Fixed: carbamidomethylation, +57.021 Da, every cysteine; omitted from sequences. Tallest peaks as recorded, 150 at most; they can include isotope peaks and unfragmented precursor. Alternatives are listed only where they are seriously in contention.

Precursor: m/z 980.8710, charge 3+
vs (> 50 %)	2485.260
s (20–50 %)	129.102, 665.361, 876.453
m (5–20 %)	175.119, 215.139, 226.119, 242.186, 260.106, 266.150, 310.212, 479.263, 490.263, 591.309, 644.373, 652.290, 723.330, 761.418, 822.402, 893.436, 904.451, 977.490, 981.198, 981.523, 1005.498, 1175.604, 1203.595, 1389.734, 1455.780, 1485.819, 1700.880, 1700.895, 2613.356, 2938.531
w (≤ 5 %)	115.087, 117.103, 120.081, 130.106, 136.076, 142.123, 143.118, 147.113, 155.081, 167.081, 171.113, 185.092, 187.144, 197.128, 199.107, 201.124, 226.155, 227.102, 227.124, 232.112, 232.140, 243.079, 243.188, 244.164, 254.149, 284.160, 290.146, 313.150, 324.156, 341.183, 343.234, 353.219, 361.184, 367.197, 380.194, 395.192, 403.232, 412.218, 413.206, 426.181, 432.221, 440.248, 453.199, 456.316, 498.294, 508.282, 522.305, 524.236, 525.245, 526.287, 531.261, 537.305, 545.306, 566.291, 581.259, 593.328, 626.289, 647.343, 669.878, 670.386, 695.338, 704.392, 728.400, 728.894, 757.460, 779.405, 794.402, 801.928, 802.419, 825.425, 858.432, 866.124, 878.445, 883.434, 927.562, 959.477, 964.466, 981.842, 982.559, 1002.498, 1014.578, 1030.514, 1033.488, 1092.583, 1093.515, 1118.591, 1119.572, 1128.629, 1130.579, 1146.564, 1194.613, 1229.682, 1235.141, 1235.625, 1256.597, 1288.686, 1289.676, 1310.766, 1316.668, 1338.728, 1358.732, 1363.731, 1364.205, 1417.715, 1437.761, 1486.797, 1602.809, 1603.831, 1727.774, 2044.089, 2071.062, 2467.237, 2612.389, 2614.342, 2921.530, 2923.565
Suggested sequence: ITIKPQTDRWVFPETNSGIIVLAEGR 99%
Mods: none; Theoretical neutral mass: 2939.5869 Da; Error: +1.5 ppm; Intensity explained: 32%; Bond coverage: 21 of 25; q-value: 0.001; Protein: Adenosylhomocysteinase (LOC100825651, A0A0Q3HJQ0); Protein positions: 369-394; Protein's organism: Brachypodium distachyon; Stretches of unproven order: I1-T2, T7-D8, R9-V11
Ions assigned: 120.081 imm(F), 175.119 y1, 187.144 a2, 197.128 b2-H2O, 215.139 b2, 232.140 y2, 310.212 b3-H2O, 343.234 int TIK, 361.184 y3, 432.221 y4, 440.248 b8-H2O++, 456.316 b4, 545.306 y5, 644.373 y6, 669.878 b11++, 670.386 b11++ M+1, 728.400 y14++, 757.460 y7, 801.928 y15++, 927.562 y9, 1014.578 y10, 1092.583 b19++, 1128.629 y11, 1130.579 y20++, 1194.613 y21++, 1229.682 y12, 1358.732 y13, 1363.731 y24++, 1437.761 y14-H2O, 1455.780 y14, 1485.819 b12, 2044.089 y18, 2071.062 b18, 2467.237 y22-H2O, 2485.260 y22, 2613.356 y23, 2614.342 y23 M+1

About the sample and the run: This sample is of Brachypodium distachyon origin. Experimental condition: material: leaf; health: healthy; extract: co-immunoprecipitation eluate, in-gel trypsin digest. The peptides come from proteins digested with trypsin. The spectra were recorded on Q Exactive HF. The software merged each recognised isotope cluster into one peak at charge 1.